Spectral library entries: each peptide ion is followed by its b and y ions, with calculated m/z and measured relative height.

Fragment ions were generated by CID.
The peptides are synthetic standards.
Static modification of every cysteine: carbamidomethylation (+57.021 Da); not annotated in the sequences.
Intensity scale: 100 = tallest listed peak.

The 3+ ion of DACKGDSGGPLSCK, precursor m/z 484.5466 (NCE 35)
147.113 <1> "y1", 154.075 <1> "y2++", 187.071 <8> "b2"
197.591 <1> "y3++", 238.102 <1> "b4++", 254.133 <1> "y4++"
266.613 <1> "b5++", 302.660 <100> "y5++", 307.143 <4> "y2"
324.126 <1> "b6++", 331.171 <23> "y6++", 347.102 <3> "b3"
359.681 <7> "y7++", 367.642 <3> "b7++", 394.175 <26> "y3"
396.153 <6> "b8++", 403.197 <6> "y8++", 424.664 <23> "b9++"
473.190 <7> "b10++", 475.197 <7> "b4", 489.221 <1> "y10++"
507.260 <13> "y4", 529.732 <7> "b11++", 532.218 <1> "b5"
553.269 <6> "y11++", 573.248 <3> "b12++", 604.312 <32> "y5"
633.284 <46> "y12++", 647.245 <6> "b6", 653.264 <2> "b13++"
661.334 <8> "y6", 668.803 <1> "y13++", 718.355 <4> "y7"
734.277 <5> "b7", 791.299 <5> "b8", 805.387 <1> "y8"
848.320 <21> "b9", 977.436 <1> "y10", 1058.457 <1> "b11"

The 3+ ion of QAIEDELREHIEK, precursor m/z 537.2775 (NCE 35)
195.123 <1> "y3++", 200.103 <4> "b2", 276.155 <4> "y2"
313.187 <1> "b3", 328.174 <2> "y5++", 389.239 <4> "y3"
406.225 <8> "y6++", 526.298 <13> "y4", 527.288 <47> "y8++"
542.767 <1> "b9++", 557.257 <2> "b5", 584.801 <75> "y9++"
611.297 <2> "b10++", 649.323 <100> "y10++", 655.341 <2> "y5"
686.299 <6> "b6", 705.865 <44> "y11++", 732.360 <24> "b12++"
741.383 <14> "y12++", 799.383 <20> "b7", 811.442 <4> "y6"

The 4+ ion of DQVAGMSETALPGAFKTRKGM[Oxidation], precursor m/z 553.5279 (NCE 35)
166.053 <2> "y1", 169.762 <1> "y4+++", 176.088 <1> "y3++"
203.444 <1> "y5+++", 223.075 <1> "y2", 244.093 <31> "b2"
246.143 <1> "y6+++", 254.139 <1> "y4++", 295.165 <1> "y7+++"
318.845 <1> "y8+++", 343.161 <17> "b3", 351.170 <1> "y3"
370.203 <6> "y10+++", 407.897 <3> "y11+++", 414.198 <8> "b4"
431.576 <2> "y12+++", 442.245 <2> "y7++", 465.259 <11> "y13+++"
471.220 <3> "b5", 506.274 <4> "y9++", 507.271 <2> "y4"
508.273 <3> "y14+++", 537.284 <24> "y15+++", 554.800 <1> "y10++"
580.964 <4> "y16+++", 599.971 <25> "y17+++", 602.260 <5> "b6"
608.318 <3> "y5", 611.342 <23> "y11++", 620.981 <3> "b18+++"
646.861 <17> "y12++", 656.673 <100> "y19+++", 663.679 <1> "b19+++"
682.686 <8> "b20+++", 689.292 <11> "b7", 697.385 <33> "y13++"
699.359 <4> "y20+++", 736.413 <2> "y6", 761.906 <8> "y14++"
802.393 <1> "b16++", 805.422 <15> "y15++", 818.335 <2> "b8"
870.942 <1> "y16++", 883.482 <1> "y7", 899.453 <6> "y17++"
919.383 <1> "b9", 934.971 <1> "y18++", 954.519 <1> "y8"
984.506 <1> "y19++", 990.420 <4> "b10", 1011.540 <1> "y9"
1023.525 <1> "b20++", 1103.504 <1> "b11", 1108.593 <1> "y10"